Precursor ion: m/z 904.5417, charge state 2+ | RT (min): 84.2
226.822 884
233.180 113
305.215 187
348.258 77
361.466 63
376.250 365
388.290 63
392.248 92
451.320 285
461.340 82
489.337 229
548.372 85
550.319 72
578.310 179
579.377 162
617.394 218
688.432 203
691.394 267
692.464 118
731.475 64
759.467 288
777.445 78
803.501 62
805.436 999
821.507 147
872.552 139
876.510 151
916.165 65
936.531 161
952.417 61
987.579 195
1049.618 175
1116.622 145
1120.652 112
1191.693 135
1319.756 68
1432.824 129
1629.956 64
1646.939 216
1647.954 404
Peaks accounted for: y1+ +K(tmtpro) = 451.32, y2+ +Q = 579.38, y3+ +L = 692.46, y4+ +E = 821.51, y5+ +D = 936.53, y6+ +L = 1049.62, y7+ +A = 1120.65, y8+ +A = 1191.69, y9+ +Q = 1319.76, y10+ +I = 1432.82, b1+ +(tmtpro)-A = 376.25, b2+ +I = 489.34, b3+ +Q = 617.39, b4+ +A = 688.43, b5+ +A = 759.47, b6+ +L = 872.55, b7+ +D = 987.58, b8+ +E = 1116.62, y4-H2O+ = 803.50, a1+ = 348.26, a2+ = 461.34, a5+ = 731.48, intact tag = 305.22
Top hit: (tmtpro)-AIQAALDELQK(tmtpro)
Assignment confidence: 99%
Modified residues: a TMTpro tag on the N-terminus and a TMTpro tag on K11
Precursor error: -0.7 ppm
Intensity explained: 49%
Bond coverage: 10 of 10
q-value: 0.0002

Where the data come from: Digest: trypsin. Mass spectrometer used: Orbitrap Fusion Lumos.